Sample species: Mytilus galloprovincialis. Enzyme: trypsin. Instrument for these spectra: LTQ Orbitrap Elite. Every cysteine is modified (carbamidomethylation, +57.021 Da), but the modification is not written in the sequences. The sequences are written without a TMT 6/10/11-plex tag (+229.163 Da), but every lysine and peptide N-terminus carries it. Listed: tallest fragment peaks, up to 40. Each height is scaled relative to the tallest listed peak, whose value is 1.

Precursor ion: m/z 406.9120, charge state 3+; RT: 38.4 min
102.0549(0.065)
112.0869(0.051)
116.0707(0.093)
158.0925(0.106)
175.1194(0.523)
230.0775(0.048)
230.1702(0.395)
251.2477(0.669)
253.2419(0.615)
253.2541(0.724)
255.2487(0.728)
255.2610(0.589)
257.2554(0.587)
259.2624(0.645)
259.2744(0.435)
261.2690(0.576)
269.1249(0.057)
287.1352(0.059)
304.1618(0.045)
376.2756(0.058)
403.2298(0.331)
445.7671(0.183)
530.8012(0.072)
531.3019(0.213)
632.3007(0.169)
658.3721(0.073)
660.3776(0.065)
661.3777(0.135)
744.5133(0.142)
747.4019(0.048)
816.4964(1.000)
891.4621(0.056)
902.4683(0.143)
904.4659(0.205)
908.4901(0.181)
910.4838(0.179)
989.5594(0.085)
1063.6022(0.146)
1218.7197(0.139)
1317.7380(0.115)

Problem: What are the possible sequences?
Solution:
1. KGGDVER	99%

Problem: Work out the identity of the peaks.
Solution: 102.05 = imm E | 112.09 = imm R-NH3 | 158.09 = y1-NH3 | 175.12 = y1 | 230.08 = int GGD | 230.17 = whole tag | 287.14 = y2-NH3 | 304.16 = y2 | 403.23 = y3 | 632.30 = y6 | 816.50 = b4 | 1218.72 = parent

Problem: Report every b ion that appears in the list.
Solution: b4.